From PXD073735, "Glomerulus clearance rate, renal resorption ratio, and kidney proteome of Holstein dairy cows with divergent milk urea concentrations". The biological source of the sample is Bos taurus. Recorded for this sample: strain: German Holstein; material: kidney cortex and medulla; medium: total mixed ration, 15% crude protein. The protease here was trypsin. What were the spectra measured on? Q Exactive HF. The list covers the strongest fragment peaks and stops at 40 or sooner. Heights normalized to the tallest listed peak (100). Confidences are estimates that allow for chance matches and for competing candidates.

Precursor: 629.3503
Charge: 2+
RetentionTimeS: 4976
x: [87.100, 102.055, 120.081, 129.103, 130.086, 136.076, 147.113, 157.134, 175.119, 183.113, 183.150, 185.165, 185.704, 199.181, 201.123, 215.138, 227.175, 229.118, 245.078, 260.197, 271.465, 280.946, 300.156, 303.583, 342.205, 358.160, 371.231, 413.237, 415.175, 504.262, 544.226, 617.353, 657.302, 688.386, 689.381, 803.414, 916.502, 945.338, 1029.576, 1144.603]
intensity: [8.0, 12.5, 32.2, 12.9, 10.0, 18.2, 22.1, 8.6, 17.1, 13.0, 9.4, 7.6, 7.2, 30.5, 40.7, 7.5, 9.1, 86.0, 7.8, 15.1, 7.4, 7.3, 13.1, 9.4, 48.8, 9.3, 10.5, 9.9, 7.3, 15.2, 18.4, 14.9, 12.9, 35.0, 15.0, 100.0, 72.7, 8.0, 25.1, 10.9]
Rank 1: LDILDALDEIK (confidence 99%)
Calculated monoisotopic mass: 1256.6864 Da; Precursor mass error: -0.3 ppm; Share of listed intensity explained: 74%; Bonds covered: 9 of 10; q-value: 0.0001; Protein's organism: Bos taurus; Precursor neutral mass: 1256.686 Da; Order not fixed by the main ion series: D8-E9
Labelled peaks: y7 (803.41) | b2 (229.12) | y8 (916.50) | b3 (342.21) | a2 (201.12) | y6 (688.39) | int. IL-CO (199.18) | y9 (1029.58) | y1 (147.11) | y4 (504.26) | y2 (260.20) | y5 (617.35) | int. LDA (300.16) | y1-H2O (129.10) | E immonium (102.06) | y10 (1144.60) | y3-H2O (371.23) | y1-NH3 (130.09) | int. ILDA (413.24) | int. LDE (358.16) | int. IL (227.18) | int. DE (245.08)